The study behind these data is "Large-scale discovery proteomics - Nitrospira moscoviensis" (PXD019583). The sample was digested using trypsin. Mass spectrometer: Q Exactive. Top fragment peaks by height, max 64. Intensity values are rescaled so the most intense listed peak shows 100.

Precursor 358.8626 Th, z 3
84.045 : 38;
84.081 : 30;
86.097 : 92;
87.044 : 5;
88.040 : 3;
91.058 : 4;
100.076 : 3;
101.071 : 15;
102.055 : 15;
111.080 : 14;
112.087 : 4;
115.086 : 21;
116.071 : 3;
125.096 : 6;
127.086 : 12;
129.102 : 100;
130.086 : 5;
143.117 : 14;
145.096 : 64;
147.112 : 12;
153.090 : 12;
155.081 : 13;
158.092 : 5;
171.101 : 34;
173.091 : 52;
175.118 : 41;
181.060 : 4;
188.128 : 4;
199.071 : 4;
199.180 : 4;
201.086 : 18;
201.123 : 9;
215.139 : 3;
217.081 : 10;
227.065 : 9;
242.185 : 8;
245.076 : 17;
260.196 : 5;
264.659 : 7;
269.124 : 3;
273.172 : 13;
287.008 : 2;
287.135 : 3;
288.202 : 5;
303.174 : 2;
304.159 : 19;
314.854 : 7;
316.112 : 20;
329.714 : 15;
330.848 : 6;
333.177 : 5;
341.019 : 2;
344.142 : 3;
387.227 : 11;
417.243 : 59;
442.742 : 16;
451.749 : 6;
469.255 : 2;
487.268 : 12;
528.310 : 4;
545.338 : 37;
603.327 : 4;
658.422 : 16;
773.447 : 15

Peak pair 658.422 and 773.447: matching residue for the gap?
Peak-to-peak difference 115.025; matches aspartate (D), residue mass 115.027.

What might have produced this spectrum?
TAEDLKIER
Confidence in the match: high, 99%
Could also be: nothing close

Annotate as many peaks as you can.
immonium E-H2O = 84.045 | immonium K-NH3 = 84.081 | immonium L/I = 86.097 | immonium D = 88.040 | immonium E = 102.055 | immonium R-NH3 = 112.087 | a2 = 145.096 | b2-H2O = 155.081 | y1-NH3 = 158.092 | b2 = 173.091 | y1 = 175.118 | internal-AE = 201.086 | internal-ED-CO = 217.081 | internal-ED-H2O = 227.065 | internal-LK = 242.185 | internal-ED = 245.076 | y4-NH3++ = 264.659 | y4++ = 273.172 | y2-NH3 = 287.135 | y2 = 304.159 | internal-AED = 316.112 | y5++ = 329.714 | y6++ = 387.227 | y3 = 417.243 | y7-H2O++ = 442.742 | y7++ = 451.749 | y8++ = 487.268 | y4-NH3 = 528.310 | y4 = 545.338 | y5 = 658.422 | y6 = 773.447

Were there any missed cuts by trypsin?
1, on the C-terminal side of K6.

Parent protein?
Nitrogen assimilation regulatory protein NtrX (ntrX, A0A0K2G9K9), residues 438 to 446.